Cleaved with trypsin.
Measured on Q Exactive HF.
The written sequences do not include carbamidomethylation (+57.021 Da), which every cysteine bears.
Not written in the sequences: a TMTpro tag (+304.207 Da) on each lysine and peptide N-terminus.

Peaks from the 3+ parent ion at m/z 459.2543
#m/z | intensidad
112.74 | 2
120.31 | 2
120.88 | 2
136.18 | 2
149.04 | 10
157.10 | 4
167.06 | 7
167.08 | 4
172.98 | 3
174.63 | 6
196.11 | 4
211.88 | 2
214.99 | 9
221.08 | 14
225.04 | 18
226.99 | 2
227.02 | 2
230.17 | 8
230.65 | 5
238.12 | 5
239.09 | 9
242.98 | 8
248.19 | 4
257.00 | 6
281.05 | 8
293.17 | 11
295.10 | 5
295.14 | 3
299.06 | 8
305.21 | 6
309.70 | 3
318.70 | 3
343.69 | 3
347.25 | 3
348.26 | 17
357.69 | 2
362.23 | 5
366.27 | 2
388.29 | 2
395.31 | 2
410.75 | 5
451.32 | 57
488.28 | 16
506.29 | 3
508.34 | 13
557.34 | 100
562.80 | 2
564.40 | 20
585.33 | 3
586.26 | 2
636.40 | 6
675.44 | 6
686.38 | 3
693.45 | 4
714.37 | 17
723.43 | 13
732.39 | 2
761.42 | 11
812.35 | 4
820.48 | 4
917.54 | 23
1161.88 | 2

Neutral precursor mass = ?
Neutral mass = 3 × (m/z − 1.00728) = 1374.741 Da.

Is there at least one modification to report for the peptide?
Yes, the peptide is modified: phosphorylation on S3.

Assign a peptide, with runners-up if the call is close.
GGS[Phospho]PEIK (confidence 0.99)

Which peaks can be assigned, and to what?
451.32 -> y1; 564.40 -> y2; 714.37 -> b5-H3PO4; 488.28 -> b3-H3PO4; 305.21 -> tag ion; 675.44 -> y3-H2O; 362.23 -> b1; 693.45 -> y3; 812.35 -> b5; 585.33 -> b4-H3PO4; 586.26 -> b3